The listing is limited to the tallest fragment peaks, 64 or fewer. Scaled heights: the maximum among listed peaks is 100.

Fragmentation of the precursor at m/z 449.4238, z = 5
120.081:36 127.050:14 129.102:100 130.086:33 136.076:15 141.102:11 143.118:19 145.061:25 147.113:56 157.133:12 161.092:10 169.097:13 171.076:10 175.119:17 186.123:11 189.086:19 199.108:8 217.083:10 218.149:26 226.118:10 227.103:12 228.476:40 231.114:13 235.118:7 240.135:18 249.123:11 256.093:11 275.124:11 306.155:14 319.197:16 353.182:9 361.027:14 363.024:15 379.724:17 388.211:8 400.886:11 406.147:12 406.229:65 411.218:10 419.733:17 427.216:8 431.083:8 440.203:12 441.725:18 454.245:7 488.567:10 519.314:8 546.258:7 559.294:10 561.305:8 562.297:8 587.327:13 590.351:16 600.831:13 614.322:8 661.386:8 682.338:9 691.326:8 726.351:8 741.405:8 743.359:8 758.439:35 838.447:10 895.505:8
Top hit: GSEFM(ox)FEKAPAHHPAAISTAK, probability 99%
Molecular formula: C100H151N27O30S
Matched intensity: 61%
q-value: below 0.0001
Protein: RRP12-like protein (RRP12, Q5JTH9)
Position in protein: 266-286
Species: Homo sapiens
Stretches of unproven order: G1-S2, E3-M5, F6-A9, P10-H12
Marked peaks: 147.113 = y(1) | 218.149 = y(2) | 319.197 = y(3) | 406.229 = y(4) | 519.314 = y(5) | 590.351 = y(6) | 661.386 = y(7) | 758.439 = y(8) | 379.724 = y(8)++ | 895.505 = y(9) | 600.831 = y(12)++ | 400.886 = y(12)+++ | 838.447 = y(16)++ | 145.061 = b(2) | 129.102 = y(1)-H2O | 130.086 = y(1)-NH3 | 127.050 = b(2)-H2O | 256.093 = b(3)-H2O | 141.102 = internal-AP-CO | 161.092 = internal-ST-CO | 169.097 = internal-AP | 171.076 = internal-ST-H2O | 189.086 = internal-ST | 217.083 = internal-SE | 235.118 = internal-HP | 240.135 = internal-APA | 275.124 = internal-HH | 306.155 = internal-PAH | 120.081 = F immonium

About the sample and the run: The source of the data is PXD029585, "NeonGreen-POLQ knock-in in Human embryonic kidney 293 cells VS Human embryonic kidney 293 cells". Sample origin: Homo sapiens. Conditions of this sample: strain: HEK-293T; material: nuclear extract; extract: mNeonGreen-Trap immunoprecipitation. Digest: trypsin. Spectra were acquired by HCD fragmentation; the instrument was Orbitrap Exploris 480.